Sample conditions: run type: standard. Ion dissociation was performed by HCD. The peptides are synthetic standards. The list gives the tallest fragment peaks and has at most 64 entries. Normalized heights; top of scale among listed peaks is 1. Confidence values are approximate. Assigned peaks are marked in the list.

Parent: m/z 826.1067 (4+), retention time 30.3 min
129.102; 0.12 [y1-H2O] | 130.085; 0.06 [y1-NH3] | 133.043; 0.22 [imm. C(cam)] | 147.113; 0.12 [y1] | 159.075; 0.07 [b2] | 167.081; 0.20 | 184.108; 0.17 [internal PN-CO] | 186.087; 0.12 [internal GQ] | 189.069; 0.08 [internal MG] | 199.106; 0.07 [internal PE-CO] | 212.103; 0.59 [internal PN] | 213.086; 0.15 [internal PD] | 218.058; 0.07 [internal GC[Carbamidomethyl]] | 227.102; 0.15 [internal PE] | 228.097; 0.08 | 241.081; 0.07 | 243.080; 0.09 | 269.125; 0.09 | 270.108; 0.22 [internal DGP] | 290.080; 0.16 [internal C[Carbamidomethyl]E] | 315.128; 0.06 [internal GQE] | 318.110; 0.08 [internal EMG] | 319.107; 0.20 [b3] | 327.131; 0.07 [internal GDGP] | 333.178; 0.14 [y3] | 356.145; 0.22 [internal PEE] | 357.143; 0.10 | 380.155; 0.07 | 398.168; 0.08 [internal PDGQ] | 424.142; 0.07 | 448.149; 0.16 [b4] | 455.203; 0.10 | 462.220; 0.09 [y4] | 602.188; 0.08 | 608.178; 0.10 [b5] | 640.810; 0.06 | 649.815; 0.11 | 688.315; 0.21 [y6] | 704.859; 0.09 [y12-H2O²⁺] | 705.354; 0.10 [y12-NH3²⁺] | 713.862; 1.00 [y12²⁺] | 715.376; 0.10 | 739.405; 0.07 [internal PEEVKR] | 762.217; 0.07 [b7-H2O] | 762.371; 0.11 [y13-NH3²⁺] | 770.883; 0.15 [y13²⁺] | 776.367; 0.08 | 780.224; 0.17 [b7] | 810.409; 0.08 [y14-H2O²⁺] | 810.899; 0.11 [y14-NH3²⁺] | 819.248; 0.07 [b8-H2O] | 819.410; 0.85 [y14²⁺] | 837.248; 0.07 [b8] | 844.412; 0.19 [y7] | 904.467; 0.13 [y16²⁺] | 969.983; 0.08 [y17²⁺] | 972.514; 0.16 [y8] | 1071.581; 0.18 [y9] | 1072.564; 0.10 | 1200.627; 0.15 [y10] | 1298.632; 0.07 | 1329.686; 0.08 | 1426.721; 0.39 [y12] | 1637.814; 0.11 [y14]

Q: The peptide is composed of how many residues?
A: Peptide length = 30 residues.

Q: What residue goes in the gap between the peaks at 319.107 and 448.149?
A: Gap of 129.042 observed, consistent with residue mass 129.043 for glutamate (E).

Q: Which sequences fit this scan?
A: TGC[Carbamidomethyl]EC[Carbamidomethyl]GDGPDGQEMGLPNPEEVKRPEEGEK
Confidence in the match: almost certain

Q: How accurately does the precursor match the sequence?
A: Compared with the calculated m/z (826.1065), the error amounts to +0.2 ppm.

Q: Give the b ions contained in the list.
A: b2, b3, b4, b5, b7 and b8.

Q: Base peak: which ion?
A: m/z 713.862 is identified as y12²⁺, representing the last 12 residues (PEEVKRPEEGEK), charge 2+.

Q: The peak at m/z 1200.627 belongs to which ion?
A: m/z 1200.627 is assigned as y10, that is, the last 10 residues (EVKRPEEGEK), charge 1+.